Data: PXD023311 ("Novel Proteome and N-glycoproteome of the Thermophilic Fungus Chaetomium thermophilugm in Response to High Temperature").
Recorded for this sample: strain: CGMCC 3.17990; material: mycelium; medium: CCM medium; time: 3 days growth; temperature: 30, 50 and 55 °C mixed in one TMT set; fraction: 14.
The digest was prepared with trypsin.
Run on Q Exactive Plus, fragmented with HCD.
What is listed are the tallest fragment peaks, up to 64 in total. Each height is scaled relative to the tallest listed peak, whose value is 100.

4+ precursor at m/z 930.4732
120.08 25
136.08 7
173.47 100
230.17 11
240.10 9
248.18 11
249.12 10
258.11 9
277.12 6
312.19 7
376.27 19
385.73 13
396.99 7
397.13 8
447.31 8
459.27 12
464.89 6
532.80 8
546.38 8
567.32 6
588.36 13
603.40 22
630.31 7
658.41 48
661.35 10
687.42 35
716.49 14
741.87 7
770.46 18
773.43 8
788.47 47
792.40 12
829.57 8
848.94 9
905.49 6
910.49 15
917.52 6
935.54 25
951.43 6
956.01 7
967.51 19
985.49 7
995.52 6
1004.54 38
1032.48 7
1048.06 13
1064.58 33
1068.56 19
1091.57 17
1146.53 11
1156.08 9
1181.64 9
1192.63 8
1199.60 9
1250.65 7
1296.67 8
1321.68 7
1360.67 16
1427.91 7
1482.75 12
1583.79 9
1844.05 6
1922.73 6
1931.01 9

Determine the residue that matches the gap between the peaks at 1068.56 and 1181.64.
The gap is 113.08, which matches leucine or isoleucine (L/I), residue mass 113.08.

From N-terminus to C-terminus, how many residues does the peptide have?
It contains 30 residues.

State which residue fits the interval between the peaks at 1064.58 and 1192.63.
Observed 128.05, residue mass 128.06, matched to glutamine (Q).

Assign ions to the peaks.
immonium F 120.08; intact tag 230.17; int(EQ-H2O) 240.10; int(TF) 249.12; int(EQ) 258.11; int(FE) 277.12; int(PTI) 312.19; y1 376.27; y2 447.31; b4 588.36; y4 658.41; b5 687.42; y11^2 741.87; b6-H2O 770.46; y5 773.43; b6 788.47; y12^2 792.40; y13^2 848.94; y14^2 905.49; y6 910.49; b7-H2O 917.52; b7 935.54; y15^2 956.01; y7 967.51; y16-H2O^2 995.52; y16^2 1004.54; y17^2 1048.06; b8 1064.58; y8 1068.56; y18^2 1091.57; y19^2 1156.08; y9 1181.64; b9 1192.63; y20^2 1199.60; y10 1296.67; b10 1321.68; y11 1482.75; y12 1583.79

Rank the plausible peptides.
1) [+229.1629]-VTGTVTFEQESESSPTIITWDITGHDPNAK[+229.1629] [0.99]

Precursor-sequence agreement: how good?
m/z calculated: 930.4768. Resulting error: -3.8 ppm.